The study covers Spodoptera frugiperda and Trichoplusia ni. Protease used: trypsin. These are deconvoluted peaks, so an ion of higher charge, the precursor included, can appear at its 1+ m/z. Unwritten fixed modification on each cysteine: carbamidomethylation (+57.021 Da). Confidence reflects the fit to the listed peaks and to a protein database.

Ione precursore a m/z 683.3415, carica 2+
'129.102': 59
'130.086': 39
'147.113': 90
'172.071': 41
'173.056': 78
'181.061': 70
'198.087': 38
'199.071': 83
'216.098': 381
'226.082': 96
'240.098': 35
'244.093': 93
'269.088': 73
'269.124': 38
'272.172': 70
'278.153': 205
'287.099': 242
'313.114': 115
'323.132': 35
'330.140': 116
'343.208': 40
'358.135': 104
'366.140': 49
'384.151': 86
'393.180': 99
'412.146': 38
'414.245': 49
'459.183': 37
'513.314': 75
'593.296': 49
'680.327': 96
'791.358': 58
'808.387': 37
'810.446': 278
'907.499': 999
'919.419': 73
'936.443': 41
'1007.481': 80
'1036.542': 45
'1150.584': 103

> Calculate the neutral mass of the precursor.
With 1.00728 as the proton mass, (m/z − 1.00728) × 2 = 1364.668 Da.

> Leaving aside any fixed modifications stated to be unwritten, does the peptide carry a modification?
Negative.

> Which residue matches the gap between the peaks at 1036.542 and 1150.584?
A difference of 114.042 is observed; it matches asparagine (N), residue mass 114.043.

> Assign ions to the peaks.
y2 +PR 272.17
y3 +A 343.21
y4 +A 414.25
y5 +V 513.31
y8 +PAE 810.45
y9 +P 907.50
y10 +E 1036.54
y11 +N 1150.58
b2 +SQ 216.10
b3 +N 330.14
b4 +E 459.18
b2-H2O 198.09
b2-NH3 199.07
b3-NH3 313.11
NE-H2O internal 226.08
NE internal 244.09

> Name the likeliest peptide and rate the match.
SQNEPPAEVAAPR
Certainty: very high, 99%

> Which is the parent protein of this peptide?
Uncharacterized protein LOC118275178 (LOC118275178, A0A9R0DD94, Spodoptera frugiperda), residues 602 to 614 (not unique: other genes encoding it, 1).

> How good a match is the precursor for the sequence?
The m/z should be 683.3415 in theory, so the error is 0.0 ppm.

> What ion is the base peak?
The ion y9 accounts for m/z 907.499: the last 9 residues (PPAEVAAPR), charge 1+.